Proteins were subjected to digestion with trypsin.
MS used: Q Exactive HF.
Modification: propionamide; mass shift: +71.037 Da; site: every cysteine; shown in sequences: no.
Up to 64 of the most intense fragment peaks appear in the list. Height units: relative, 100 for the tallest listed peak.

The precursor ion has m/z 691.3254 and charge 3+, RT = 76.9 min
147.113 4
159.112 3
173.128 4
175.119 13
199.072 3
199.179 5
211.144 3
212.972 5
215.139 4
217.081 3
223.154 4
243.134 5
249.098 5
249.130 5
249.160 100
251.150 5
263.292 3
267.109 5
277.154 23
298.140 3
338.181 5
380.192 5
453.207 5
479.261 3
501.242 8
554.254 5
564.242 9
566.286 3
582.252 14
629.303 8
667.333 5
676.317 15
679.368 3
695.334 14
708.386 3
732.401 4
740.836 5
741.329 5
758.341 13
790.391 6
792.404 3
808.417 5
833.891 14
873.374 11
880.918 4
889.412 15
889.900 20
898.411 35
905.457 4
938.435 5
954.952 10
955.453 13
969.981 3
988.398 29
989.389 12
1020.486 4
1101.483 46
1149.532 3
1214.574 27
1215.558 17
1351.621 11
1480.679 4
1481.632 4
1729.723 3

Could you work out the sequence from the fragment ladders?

With m/z 691.3254 and charge 3+, the precursor has a neutral mass of 2070.954 Da.

y ladder, read from the C-terminal end, beginning with water plus a proton (19.018):
y1 175.119: +156.101 = R
y2 338.181: +163.062 = Y
y3 501.242: +163.061 = Y
y4 629.303: +128.061 = Q
y5 758.341: +129.038 = E
y6 873.374: +115.033 = D
y7 988.398: +115.024 = D
y8 1101.483: +113.085 = L/I
y9 1214.574: +113.091 = L/I
y10 1351.621: +137.047 = H
y11 1480.679: +129.058 = E
From: last y ion; to: whole peptide (MH+); difference: 591.28 = a gap of unknown composition

Partial sequence: {591.28}EHLLDDEQYYR. I and L are not distinguished.

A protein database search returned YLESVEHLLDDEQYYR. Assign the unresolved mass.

591.28: YLESV, 591.290 by calculation
Calculated mass 2070.953 Da; observed 2070.954 Da.

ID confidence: 0.99
Fragment ions:
* 175.119 = y1
* 199.072 = int ES-H2O
* 215.139 = int LE-CO
* 217.081 = int ES
* 223.154 = int HL-CO
* 243.134 = int LE
* 249.098 = int EH-H2O
* 249.160 = a2
* 251.150 = int HL
* 267.109 = int EH
* 277.154 = b2
* 338.181 = y2
* 380.192 = int EHL
* 453.207 = int SVEH
* 479.261 = int VEHL
* 501.242 = y3
* 629.303 = y4
* 676.317 = y10++
* 740.836 = y11++
* 741.329 = y5-NH3
* 758.341 = y5
* 833.891 = y13++
* 873.374 = y6
* 889.412 = y14-H2O++
* 889.900 = y14-NH3++
* 898.411 = y14++
* 954.952 = y15++
* 955.453 = y15++ isotope
* 988.398 = y7
* 1101.483 = y8
* 1214.574 = y9
* 1351.621 = y10
* 1480.679 = y11